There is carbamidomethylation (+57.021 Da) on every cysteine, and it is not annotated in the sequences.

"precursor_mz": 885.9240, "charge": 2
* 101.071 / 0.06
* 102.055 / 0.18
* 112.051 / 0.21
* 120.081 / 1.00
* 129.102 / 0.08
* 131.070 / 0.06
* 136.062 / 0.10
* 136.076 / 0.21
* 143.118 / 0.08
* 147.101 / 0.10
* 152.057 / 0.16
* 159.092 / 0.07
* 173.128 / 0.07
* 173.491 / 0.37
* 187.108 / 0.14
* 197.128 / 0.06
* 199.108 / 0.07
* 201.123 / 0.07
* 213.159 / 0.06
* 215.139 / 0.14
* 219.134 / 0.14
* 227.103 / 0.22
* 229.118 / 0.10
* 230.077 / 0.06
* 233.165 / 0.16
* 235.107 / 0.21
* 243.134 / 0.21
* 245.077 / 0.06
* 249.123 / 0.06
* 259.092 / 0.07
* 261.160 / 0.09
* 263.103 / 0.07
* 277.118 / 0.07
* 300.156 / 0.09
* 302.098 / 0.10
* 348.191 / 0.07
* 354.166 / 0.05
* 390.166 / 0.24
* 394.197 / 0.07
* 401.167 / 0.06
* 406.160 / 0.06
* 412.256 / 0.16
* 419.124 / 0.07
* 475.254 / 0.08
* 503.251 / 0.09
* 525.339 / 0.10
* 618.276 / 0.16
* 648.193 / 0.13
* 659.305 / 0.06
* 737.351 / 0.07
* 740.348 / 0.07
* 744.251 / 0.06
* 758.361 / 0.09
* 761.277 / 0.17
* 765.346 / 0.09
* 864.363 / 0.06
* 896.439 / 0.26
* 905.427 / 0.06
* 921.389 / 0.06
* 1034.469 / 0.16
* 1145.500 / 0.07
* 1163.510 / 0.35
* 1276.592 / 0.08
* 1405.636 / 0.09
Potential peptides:
1. LEGLTDEFEELEFLS, probability 0.99
Theoretical neutral mass: 1769.8247 Da
Precursor error: +4.9 ppm
Bond coverage: 9 of 14
From protein: Acidic leucine-rich nuclear phosphoprotein 32 family member A (ANP32A, P39687)
Position in protein: 34-48
Taxon: Homo sapiens
Neutral mass: 1769.833 Da
Termini: one end was not made by the enzyme
Order not shown by the fragments: L1-E2, L4-E7, L14-S15
Peaks accounted for:
imm. F	120.08
b10	1163.51
b2	243.13
imm. E	102.06
b9	1034.47
y2	219.13
a2	215.14
b12	1405.64
b7	758.36
b3	300.16
b11	1276.59
y3-H2O	348.19
y2-H2O	201.12
b7-H2O	740.35
b10-H2O	1145.50
int. EFE	406.16
b8	905.43

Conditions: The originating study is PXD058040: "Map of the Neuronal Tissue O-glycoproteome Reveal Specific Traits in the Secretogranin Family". Taxon: Homo sapiens. Sample conditions: strain: SH-SY5Y; material: conditioned culture medium (secretome); genotype: wild type; medium: serum-free RPMI. Peptides were generated by digestion with trypsin. Precursors were fragmented using HCD; instrument: Orbitrap Fusion.